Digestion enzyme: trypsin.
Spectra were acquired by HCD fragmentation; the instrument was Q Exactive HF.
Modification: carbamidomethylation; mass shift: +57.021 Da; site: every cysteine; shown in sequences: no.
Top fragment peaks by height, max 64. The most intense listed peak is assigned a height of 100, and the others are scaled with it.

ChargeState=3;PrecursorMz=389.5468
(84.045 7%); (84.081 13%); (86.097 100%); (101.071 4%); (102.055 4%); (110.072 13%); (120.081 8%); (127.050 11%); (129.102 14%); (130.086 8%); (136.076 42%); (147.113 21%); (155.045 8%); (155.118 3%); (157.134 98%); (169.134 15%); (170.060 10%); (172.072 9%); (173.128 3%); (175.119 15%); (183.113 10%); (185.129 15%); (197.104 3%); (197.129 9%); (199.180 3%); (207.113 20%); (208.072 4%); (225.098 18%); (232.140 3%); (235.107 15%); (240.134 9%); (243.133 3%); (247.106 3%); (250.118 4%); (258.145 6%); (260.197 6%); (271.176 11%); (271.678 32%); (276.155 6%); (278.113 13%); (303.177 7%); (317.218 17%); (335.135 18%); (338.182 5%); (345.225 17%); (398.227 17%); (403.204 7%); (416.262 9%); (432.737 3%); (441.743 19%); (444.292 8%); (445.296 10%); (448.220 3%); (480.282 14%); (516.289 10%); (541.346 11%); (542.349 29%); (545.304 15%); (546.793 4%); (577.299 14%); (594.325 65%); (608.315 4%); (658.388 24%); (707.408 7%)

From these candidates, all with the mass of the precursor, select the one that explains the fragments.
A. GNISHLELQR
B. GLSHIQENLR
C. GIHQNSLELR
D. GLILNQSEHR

A - GNISHLELQR. Matched fragment ions of the b and y series: 8 for A, 2 for B, 1 for C and 1 for D.

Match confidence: 99%
Peak assignments: immonium E-H2O = 84.05, immonium L/I = 86.10, immonium Q = 101.07, immonium E = 102.06, immonium H = 110.07, b(2)-NH3 = 155.05, b(2) = 172.07, y(1) = 175.12, y(2) = 303.18, internal-ISH = 338.18, y(6) 2+ = 398.23, y(3) = 416.26, y(7) 2+ = 441.74, y(4) = 545.30, y(9)-NH3 2+ = 546.79, y(5) = 658.39
Likely also present: AINYGLK/2 at m/z 389.73, with y(1) = 147.11, b(2) = 185.13, y(2) = 260.20, y(3) = 317.22, y(4) = 480.28, y(5) = 594.33, y(6) = 707.41